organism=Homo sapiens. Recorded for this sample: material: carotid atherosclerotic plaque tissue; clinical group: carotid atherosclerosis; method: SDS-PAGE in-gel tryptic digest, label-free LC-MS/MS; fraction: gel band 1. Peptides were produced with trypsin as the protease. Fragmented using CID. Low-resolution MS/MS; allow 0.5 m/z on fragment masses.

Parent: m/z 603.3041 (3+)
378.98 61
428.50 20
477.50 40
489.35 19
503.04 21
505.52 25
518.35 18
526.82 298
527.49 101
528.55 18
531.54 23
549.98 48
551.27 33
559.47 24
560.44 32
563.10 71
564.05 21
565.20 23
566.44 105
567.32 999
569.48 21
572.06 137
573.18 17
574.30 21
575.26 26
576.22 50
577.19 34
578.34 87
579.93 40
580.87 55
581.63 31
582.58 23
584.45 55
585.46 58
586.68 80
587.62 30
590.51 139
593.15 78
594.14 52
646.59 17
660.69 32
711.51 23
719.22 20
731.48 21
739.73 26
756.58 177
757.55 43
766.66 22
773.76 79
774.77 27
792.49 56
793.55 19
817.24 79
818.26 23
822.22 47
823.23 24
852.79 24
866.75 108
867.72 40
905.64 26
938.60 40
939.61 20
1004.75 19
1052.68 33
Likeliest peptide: D[Carbamidomethyl]RDGQPQVVPVAADQR
Certainty: doubtful, 15%
Also possible: [Carbamidomethyl]-DRDGQPQVVPVAADQR, doubtful, 15%; DRD[Carbamidomethyl]GQPQVVPVAADQR, doubtful, 5%; none of these, leaning, 65%
Measured neutral mass: 1806.890 Da
Assigned peaks (top candidate): 526.82 b9^2+, 566.44 b10-18^2+, 590.51 y11^2+, 756.58 y7, 757.55 y7 isotope